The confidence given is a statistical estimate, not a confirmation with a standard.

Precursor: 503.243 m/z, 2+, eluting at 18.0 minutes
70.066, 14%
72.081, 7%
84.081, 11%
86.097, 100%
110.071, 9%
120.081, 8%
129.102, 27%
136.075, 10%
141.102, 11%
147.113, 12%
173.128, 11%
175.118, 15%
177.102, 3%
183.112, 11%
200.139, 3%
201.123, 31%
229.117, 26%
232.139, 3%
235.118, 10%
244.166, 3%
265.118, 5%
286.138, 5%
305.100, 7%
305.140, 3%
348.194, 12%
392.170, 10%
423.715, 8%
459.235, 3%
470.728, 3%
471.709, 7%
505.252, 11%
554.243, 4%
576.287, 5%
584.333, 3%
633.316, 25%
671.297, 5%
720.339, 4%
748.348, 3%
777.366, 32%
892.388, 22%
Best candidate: IDGSGALC[Carbamidomethyl]GR
Probability correct: 0.99
Theoretical neutral mass: 1004.4709 Da; Protein: RING-type E3 ubiquitin transferase (PSYICH_LOCUS4049, A0A9P0GAD8); Protein positions: 33-42; Precursor neutral mass: 1004.471 Da
What each peak is:
70.066, 14% [?]
72.081, 7% [?]
84.081, 11% [?]
86.097, 100% [imm(L/I)]
110.071, 9% [?]
120.081, 8% [?]
129.102, 27% [?]
136.075, 10% [?]
141.102, 11% [?]
147.113, 12% [?]
173.128, 11% [?]
175.118, 15% [y1]
177.102, 3% [?]
183.112, 11% [?]
200.139, 3% [?]
201.123, 31% [a2]
229.117, 26% [b2]
232.139, 3% [y2]
235.118, 10% [?]
244.166, 3% [?]
265.118, 5% [?]
286.138, 5% [b3]
305.100, 7% [?]
305.140, 3% [?]
348.194, 12% [?]
392.170, 10% [y3]
423.715, 8% [?]
459.235, 3% [?]
470.728, 3% [?]
471.709, 7% [?]
505.252, 11% [y4]
554.243, 4% [?]
576.287, 5% [y5]
584.333, 3% [?]
633.316, 25% [y6]
671.297, 5% [?]
720.339, 4% [y7]
748.348, 3% [?]
777.366, 32% [y8]
892.388, 22% [y9]

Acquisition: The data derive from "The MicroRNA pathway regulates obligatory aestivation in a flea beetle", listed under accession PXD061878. Organism of origin: Psylliodes chrysocephalus. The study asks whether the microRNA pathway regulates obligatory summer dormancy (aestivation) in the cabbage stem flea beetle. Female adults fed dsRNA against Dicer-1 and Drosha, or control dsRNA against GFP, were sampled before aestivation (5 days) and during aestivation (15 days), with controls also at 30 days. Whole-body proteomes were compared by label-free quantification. Sample conditions: material: whole body, adult females (pool of 4). The peptides result from digestion with trypsin. Measured on Q Exactive (HCD).